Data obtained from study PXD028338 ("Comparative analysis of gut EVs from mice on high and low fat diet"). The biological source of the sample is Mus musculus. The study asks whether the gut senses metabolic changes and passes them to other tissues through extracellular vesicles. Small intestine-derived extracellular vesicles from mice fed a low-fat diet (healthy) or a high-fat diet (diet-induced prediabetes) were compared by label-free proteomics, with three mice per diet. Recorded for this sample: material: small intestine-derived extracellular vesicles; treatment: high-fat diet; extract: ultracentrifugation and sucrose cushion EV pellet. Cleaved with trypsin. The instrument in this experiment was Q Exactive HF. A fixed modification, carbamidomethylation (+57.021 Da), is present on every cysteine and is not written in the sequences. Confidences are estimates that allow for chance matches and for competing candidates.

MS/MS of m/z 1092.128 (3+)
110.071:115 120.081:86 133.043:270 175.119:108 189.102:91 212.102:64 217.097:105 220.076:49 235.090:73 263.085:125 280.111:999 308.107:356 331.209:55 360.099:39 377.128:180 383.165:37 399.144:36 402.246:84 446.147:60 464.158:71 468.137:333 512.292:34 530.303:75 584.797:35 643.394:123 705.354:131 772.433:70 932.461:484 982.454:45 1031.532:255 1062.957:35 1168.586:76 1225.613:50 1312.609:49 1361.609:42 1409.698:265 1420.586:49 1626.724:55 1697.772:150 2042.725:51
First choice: CFCSPNNGLTCHEAGCPSGHVCEIQAGVR
Certainty: 99%
Modified residues: only the fixed ones
Chemical formula: C131H204N44O45S5
Monoisotopic mass: 3273.3631 Da
Explained intensity: 80%
Protein match: Mucin-2 (Fcgbp, E9Q9C6)
Protein positions: 2376-2404
Order not shown by the fragments: C1-F2, S4-C11, H12-E13, A14-C16, P17-S18, G27-V28
Annotation:
- imm(H), 110.071
- imm(F), 120.081
- a1, 133.043
- y1, 175.119
- int(PN), 212.102
- a2, 280.111
- b2, 308.107
- y3, 331.209
- int(PNNG), 383.165
- int(TCH), 399.144
- y4, 402.246
- b3, 468.137
- y5, 530.303
- y10 2+, 584.797
- y6, 643.394
- y13 2+, 705.354
- y7, 772.433
- y8, 932.461
- y18 2+, 982.454
- y9, 1031.532
- y10, 1168.586
- y11, 1225.613
- y13, 1409.698
- y16, 1697.772